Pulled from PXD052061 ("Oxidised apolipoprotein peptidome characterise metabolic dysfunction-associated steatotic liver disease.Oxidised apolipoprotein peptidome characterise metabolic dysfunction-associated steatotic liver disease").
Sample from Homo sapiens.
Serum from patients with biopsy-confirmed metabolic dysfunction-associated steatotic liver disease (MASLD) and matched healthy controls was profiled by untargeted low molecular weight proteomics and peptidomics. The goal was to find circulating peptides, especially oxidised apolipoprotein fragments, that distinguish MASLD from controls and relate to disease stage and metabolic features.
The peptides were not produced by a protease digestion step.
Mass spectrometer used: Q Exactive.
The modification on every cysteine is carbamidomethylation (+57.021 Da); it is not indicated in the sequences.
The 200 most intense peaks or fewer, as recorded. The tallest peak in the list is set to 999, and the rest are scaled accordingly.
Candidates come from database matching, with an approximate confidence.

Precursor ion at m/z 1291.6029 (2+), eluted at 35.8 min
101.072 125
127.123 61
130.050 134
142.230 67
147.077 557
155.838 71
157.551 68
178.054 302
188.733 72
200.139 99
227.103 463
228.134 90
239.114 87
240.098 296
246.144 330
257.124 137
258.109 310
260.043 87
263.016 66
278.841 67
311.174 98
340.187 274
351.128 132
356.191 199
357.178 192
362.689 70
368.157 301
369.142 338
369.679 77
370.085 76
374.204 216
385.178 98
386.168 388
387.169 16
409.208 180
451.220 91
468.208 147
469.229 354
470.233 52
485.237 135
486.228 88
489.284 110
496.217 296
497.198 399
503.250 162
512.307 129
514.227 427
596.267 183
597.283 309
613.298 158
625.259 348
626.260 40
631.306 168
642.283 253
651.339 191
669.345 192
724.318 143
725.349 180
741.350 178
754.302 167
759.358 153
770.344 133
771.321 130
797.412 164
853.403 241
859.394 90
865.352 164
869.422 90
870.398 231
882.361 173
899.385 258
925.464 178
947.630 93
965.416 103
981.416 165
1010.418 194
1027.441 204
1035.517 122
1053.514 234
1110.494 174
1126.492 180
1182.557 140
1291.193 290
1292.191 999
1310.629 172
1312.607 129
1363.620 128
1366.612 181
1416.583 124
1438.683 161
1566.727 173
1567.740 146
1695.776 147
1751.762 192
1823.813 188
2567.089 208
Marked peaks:
y1 147.08
y2 246.14
y3 374.20
y4 503.25
y5 631.31
y6 759.36
b6 669.35
b7 797.41
b8 925.46
b9 1053.51
b10 1182.56
b11 1310.63
b12 1438.68
b13 1566.73
b14 1695.78
b15 1823.81
y1-NH3 130.05
y2-H2O 228.13
y3-H2O 356.19
y3-NH3 357.18
y4-H2O 485.24
y4-NH3 486.23
y5-H2O 613.30
y6-H2O 741.35
y7-H2O 869.42
y7-NH3 870.40
y9-H2O 1126.49
b4-H2O 409.21
b6-H2O 651.34
b9-H2O 1035.52
LPE internal 340.19
EQQ-H2O internal 368.16
EQQ internal 386.17
PELE internal 469.23
EQQQ internal 514.23
PELEQQ internal 725.35
Q immonium 101.07
EQQ internal iso1 387.17
PELE internal iso1 470.23
b13 iso1 1567.74
Interpretation: SLPELEQQQEQQQEQQQEQVQ
Confidence: secure
Modifications: none; Explained intensity: 43%; Cleavages seen: 15 of 20; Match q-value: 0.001; Protein match: Apolipoprotein A-IV (APOA4, P06727); Position in protein: 369-389; Taxon: Homo sapiens; Precursor neutral mass: 2581.191 Da; Stretches of unproven order: S1-E6